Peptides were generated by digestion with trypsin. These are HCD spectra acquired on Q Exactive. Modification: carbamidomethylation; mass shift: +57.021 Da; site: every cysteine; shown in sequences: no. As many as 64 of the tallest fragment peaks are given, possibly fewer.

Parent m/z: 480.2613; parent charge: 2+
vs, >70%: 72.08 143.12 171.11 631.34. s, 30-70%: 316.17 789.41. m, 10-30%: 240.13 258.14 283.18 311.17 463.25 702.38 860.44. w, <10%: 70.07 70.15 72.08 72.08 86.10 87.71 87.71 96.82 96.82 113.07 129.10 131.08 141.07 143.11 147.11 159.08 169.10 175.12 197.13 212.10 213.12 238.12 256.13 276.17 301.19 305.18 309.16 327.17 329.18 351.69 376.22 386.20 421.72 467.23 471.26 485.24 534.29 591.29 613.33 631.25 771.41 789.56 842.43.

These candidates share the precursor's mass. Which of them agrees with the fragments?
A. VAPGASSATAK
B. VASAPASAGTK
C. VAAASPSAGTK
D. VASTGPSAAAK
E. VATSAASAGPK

B, peptide VASAPASAGTK.

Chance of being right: 99%
Interpreted peaks:
147.11 y1
305.18 y3
376.22 y4
463.25 y5
534.29 y6
631.34 y7
316.17 y7²⁺
702.38 y8
351.69 y8²⁺
789.41 y9
860.44 y10
171.11 b2
258.14 b3
329.18 b4
129.10 y1-H2O
613.33 y7-H2O
771.41 y9-H2O
386.20 y9-H2O²⁺
842.43 y10-H2O
421.72 y10-H2O²⁺
240.13 b3-H2O
311.17 b4-H2O
143.12 a2
301.19 a4
471.26 precursor-H2O²⁺
131.08 internal-AS-CO
141.07 internal-AS-H2O
159.08 internal-AS
169.10 internal-AP
238.12 internal-SAP-H2O
256.13 internal-SAP
327.17 internal-ASAP
485.24 internal-PASAGT
70.07 P immonium
72.08 V immonium